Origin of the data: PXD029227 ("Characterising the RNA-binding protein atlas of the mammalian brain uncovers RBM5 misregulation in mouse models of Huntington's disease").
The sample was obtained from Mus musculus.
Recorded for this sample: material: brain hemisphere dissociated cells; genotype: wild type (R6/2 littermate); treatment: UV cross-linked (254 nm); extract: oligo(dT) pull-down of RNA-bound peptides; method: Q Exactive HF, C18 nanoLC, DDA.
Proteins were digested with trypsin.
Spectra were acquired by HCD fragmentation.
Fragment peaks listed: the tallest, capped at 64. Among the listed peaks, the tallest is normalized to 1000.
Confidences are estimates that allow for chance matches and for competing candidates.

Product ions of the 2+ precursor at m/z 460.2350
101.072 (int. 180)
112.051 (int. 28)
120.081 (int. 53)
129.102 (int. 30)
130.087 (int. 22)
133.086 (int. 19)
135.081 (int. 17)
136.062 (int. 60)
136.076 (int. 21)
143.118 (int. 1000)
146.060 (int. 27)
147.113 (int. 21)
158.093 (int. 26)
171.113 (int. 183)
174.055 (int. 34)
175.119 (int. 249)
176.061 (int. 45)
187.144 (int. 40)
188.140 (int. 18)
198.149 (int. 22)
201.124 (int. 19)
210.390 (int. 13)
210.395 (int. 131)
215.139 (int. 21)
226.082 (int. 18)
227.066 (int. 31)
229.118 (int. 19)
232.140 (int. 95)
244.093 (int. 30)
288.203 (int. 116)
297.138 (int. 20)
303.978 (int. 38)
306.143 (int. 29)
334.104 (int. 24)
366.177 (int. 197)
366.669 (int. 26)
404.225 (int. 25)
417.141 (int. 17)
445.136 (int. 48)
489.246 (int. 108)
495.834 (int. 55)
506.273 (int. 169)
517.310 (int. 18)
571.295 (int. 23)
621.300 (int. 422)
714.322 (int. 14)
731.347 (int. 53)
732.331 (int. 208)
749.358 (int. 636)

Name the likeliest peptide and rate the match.
GLQDW[Dioxidation]LR - fairly high

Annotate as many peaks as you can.
Imm-Q 101.072 | a2 143.118 | y1-NH3 158.093 | b2 171.113 | y1 175.119 | int. QD 244.093 | y2 288.203 | int. DW[Dioxidation] 334.104 | y5-H2O²⁺ 366.177 | y5-NH3²⁺ 366.669 | y3-NH3 489.246 | y3 506.273 | y4 621.300 | y5-H2O 731.347 | y5-NH3 732.331 | y5 749.358